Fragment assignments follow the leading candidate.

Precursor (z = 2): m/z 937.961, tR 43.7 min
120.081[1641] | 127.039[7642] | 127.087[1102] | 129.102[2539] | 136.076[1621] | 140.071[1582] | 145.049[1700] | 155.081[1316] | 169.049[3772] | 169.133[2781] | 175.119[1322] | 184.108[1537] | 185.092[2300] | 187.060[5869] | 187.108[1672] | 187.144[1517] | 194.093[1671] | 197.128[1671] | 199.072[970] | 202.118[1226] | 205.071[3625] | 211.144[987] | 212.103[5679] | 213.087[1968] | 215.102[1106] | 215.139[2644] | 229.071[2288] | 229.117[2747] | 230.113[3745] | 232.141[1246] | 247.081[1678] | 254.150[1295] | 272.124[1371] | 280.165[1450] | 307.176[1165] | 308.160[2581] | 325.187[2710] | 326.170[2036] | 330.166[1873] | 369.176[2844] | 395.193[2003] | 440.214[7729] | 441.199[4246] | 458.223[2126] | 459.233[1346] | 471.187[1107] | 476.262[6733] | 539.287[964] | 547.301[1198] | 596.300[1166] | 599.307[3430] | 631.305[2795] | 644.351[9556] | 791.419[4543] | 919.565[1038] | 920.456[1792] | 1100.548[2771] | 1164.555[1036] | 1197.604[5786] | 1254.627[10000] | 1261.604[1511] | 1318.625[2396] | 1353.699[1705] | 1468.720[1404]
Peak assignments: 175.119 -> y1 +R | 232.141 -> y2 +G | 476.262 -> y4 +PF | 547.301 -> y5 +A | 644.351 -> y6 +P | 791.419 -> y7 +F | 920.456 -> y8 +E | 1164.555 -> y10 +PM[Oxidation] | 1261.604 -> y11 +P | 631.305 -> y11^2 | 1318.625 -> y12 +G | 230.113 -> b2 +QT | 458.223 -> b4 +ID | 459.233 -> y4-NH3 | 1100.548 -> y10-CH4SO | 1197.604 -> y11-CH4SO | 599.307 -> y11-CH4SO^2 | 1254.627 -> y12-CH4SO | 1353.699 -> y13-CH4SO | 1468.720 -> y14-CH4SO | 212.103 -> b2-H2O | 213.087 -> b2-NH3 | 325.187 -> b3-H2O | 326.170 -> b3-NH3 | 440.214 -> b4-H2O | 441.199 -> b4-NH3 | 539.287 -> b5-H2O | 596.300 -> b6-H2O | 202.118 -> a2 | 127.087 -> internal GP-CO | 155.081 -> internal GP | 187.108 -> internal DV-CO | 187.144 -> internal TI-CO | 197.128 -> internal TI-H2O | 215.102 -> internal DV | 215.139 -> internal TI | 229.117 -> internal ID | 254.150 -> internal VGP | 272.124 -> internal DVG | 330.166 -> internal TID | 369.176 -> internal DVGP | 120.081 -> imm(F)
Sequence: QTIDVGPPM[Oxidation]EFPAPFGR
Confidence in the match: 99%
Formula: C85H127N21O25S
Monoisotopic mass: 1873.9033 Da
Cleavages seen: 12 of 16
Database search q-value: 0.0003
Protein: ATP citrate synthase (AA0117_g249, A0A177DSJ7)
Residues: 281-297

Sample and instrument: Sample details: organism: Alternaria alternata; material: resting conidia. Enzyme: trypsin. Acquired on Q Exactive.